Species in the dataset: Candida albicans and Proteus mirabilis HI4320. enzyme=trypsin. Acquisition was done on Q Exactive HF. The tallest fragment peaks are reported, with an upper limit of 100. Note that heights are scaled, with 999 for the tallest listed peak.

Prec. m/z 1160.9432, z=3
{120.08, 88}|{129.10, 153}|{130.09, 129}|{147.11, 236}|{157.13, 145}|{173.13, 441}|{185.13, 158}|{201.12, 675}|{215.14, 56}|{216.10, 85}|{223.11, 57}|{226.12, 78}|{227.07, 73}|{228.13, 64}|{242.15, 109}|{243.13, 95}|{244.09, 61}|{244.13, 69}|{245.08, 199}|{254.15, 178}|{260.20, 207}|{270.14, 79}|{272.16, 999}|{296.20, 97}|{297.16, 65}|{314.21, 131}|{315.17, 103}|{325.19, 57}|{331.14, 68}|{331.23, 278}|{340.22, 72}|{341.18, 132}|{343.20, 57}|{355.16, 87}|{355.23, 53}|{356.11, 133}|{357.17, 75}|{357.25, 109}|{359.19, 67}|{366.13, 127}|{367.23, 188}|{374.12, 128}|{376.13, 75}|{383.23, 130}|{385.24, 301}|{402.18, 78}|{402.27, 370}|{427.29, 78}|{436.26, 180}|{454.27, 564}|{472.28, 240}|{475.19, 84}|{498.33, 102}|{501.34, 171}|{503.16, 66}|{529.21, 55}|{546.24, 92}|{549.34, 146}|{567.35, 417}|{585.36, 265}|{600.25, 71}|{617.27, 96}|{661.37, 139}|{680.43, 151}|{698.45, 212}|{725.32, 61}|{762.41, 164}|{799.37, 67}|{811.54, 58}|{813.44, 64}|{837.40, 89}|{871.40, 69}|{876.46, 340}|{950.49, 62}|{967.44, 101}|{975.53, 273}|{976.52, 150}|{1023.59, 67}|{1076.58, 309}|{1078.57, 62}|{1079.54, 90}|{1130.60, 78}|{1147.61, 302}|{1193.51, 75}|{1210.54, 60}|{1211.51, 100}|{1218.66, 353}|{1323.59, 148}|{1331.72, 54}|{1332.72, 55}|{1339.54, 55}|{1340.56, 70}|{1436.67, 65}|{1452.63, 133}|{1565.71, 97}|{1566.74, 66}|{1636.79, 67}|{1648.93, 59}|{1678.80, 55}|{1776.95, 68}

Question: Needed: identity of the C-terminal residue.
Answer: Lysine (K)

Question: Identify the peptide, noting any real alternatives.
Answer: SLAISLILQDIEHTLEEDEIAATVNTC(+57.02)VAALK
ID confidence: firm, 99%

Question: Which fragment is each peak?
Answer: y1 +K 147.11, y2 +L 260.20, y3 +A 331.23, y4 +A 402.27, y5 +V 501.34, y6 +C(+57.02) 661.37, y7 +T 762.41, y8 +N 876.46, y9 +V 975.53, y10 +T 1076.58, y11 +A 1147.61, y12 +A 1218.66, b2 +SL 201.12, b3 +A 272.16, b4 +I 385.24, b5 +S 472.28, b6 +L 585.36, b7 +I 698.45, b8 +L 811.54, y1-H2O 129.10, y1-NH3 130.09, y3-NH3 314.21, y11-NH3 1130.60, b3-H2O 254.15, b4-H2O 367.23, b5-H2O 454.27, b6-H2O 567.35, b7-H2O 680.43, a2 173.13, a4 357.25, int(LA-CO) 157.13, int(LA) 185.13, int(TL) 215.14, int(NT) 216.10, int(AAT-H2O) 226.12, int(ED-H2O) 227.07, int(LQ) 242.15, int(IE) 243.13, int(QD) 244.09, int(AAT) 244.13, int(ED) 245.08, int(TVN-H2O) 297.16, int(TVN) 315.17, int(C(+57.02)VA) 331.14, int(AATV) 343.20, int(ILQ) 355.23, int(EED-H2O) 356.11, int(LQD) 357.17, int(EED) 374.12, int(NTC(+57.02)) 376.13, int(C(+57.02)VAA) 402.18, int(ISLI) 427.29